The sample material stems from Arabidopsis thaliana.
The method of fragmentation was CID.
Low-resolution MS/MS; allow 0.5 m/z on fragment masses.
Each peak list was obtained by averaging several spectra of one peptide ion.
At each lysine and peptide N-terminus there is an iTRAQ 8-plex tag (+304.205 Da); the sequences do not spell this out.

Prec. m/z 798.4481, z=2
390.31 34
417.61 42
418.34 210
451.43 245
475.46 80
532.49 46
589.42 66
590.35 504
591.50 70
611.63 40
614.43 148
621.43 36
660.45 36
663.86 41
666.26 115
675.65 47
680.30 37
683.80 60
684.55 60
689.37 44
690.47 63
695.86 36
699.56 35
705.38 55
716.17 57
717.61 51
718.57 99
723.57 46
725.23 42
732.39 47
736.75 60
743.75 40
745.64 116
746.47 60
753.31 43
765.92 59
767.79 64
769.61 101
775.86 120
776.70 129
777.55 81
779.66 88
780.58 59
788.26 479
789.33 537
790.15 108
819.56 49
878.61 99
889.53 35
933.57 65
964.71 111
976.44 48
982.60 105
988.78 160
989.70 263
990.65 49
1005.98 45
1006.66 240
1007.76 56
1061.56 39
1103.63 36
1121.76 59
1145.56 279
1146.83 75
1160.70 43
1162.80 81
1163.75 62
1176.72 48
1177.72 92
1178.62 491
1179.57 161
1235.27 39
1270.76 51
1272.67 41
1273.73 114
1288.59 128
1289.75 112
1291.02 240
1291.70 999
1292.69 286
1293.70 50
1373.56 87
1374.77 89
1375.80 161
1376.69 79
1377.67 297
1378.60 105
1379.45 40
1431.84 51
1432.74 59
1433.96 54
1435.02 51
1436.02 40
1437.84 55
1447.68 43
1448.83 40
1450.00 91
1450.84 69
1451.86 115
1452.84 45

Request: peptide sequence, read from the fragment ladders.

From precursor m/z 798.4481 and charge 2+, the neutral mass comes to 1594.882 Da.

For the y series, read from the C-terminus and start from water plus a proton (19.018):
y1 451.43: +432.41 = K(+304.21)
y2 614.43: +163.00 = Y
y4 878.61: +264.18 = a mass that would fit T + Y
y5 1006.66: +128.05 = Q
y6 1121.76: +115.10 = D
y7 1178.62: +56.86 = G
The whole peptide (MH+) lies 417.27 above the last y ion, matching L/I with the terminal +304.21

Here is the b series, read from the N-terminus and starting from a proton (1.007):
b1 418.34: +417.33 = L/I with the terminal +304.21
b2 475.46: +57.12 = G
b3 590.35: +114.89 = D
b4 718.57: +128.22 = Q
b5 819.56: +100.99 = T
b6 982.60: +163.04 = Y
b7 1145.56: +162.96 = Y
Subtracting water and the last b ion from MH+: 432.32 = K(+304.21)

The spectrum matches IGDQTYYK, whose calculated mass is 1594.882 Da. The mass differences alone cannot distinguish L from I.

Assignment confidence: 99%
Ions assigned:
789.33 prec-H2O++
590.35 b(3)
1178.62 y(7)
1145.56 b(7)
451.43 y(1)
1006.66 y(5)
418.34 b(1)
1179.57 y(7) isotope
614.43 y(2)
982.60 b(6)
878.61 y(4)
718.57 b(4)
475.46 b(2)
591.50 b(3) isotope
690.47 a(4)
1121.76 y(6)
1007.76 y(5) isotope
819.56 b(5)
1160.70 y(7)-H2O
1103.63 y(6)-H2O
390.31 a(1)